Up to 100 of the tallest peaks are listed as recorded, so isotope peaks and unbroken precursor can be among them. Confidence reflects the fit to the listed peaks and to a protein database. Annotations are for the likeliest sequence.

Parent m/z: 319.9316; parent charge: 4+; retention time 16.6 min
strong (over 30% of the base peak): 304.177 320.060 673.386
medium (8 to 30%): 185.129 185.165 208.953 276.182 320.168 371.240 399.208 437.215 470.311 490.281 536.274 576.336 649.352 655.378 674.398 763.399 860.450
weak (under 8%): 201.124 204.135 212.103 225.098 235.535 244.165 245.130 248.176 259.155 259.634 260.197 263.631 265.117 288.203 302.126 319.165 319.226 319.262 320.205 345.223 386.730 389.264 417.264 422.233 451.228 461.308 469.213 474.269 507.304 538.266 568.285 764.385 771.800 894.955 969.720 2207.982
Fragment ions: 304.177 [b2], 860.450 [y7], 276.182 [a2], 649.352 [y5], 763.399 [y6], 399.208 [y3], 536.274 [y4], 389.264 [a3], 474.269 [b8-H2O 2+], 417.264 [b3], 259.634 [y4-H2O 2+]
Assignment: RFLPNLHSHR, high
PTMs: none
Calculated monoisotopic mass: 1275.6949 Da
Error: +1.9 ppm
Matched intensity: 23%
Bond coverage: 6 of 9
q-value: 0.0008
Neutral mass: 1275.697 Da
Residues whose order the peaks leave open: R1-F2, S8-R10

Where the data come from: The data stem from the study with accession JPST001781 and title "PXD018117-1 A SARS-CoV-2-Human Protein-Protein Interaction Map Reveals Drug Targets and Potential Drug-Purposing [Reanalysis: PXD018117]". Enzymatic digestion was performed using trypsin. Instrument of acquisition: Q Exactive Plus.